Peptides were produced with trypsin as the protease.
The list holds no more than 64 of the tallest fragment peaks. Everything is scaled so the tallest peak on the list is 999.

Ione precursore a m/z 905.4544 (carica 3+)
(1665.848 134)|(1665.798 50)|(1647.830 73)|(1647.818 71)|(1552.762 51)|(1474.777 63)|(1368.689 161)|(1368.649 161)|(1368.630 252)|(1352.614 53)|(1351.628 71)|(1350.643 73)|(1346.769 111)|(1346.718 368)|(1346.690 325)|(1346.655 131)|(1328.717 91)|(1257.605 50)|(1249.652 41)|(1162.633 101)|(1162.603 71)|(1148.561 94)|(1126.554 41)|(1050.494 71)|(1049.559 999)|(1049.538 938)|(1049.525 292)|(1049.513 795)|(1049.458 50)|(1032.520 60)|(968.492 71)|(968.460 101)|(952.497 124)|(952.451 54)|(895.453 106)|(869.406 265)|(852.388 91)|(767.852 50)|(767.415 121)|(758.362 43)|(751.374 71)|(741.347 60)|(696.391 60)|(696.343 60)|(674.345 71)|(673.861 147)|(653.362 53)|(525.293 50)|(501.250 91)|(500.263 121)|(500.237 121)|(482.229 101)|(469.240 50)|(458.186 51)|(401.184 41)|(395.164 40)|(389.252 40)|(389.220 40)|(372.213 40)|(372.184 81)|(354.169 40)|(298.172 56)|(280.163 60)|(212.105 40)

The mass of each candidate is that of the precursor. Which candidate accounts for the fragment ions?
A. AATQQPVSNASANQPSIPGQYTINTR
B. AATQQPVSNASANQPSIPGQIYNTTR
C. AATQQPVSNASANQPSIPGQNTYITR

Answer: C

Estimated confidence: firm, 99%
What each peak is: 1049.538: y(9) | 1346.718: y(12) | 1368.649: b(14) | 673.861: y(12)++ | 952.497: y(8) | 500.237: b(5) | 767.415: y(6) | 895.453: y(7) | 482.229: b(5)-H2O | 1162.633: y(10) | 1328.717: y(12)-H2O | 372.184: b(4) | 1350.643: b(14)-H2O | 1647.818: b(17)-H2O | 968.492: b(10) | 1351.628: b(14)-NH3 | 1474.777: y(13) | 1032.520: y(9)-NH3 | 653.362: y(5) | 1552.762: b(16) | 469.240: PVSNA internal | 1665.798: b(17) | 1126.554: b(12) | 1249.652: y(11) | 389.252: y(3)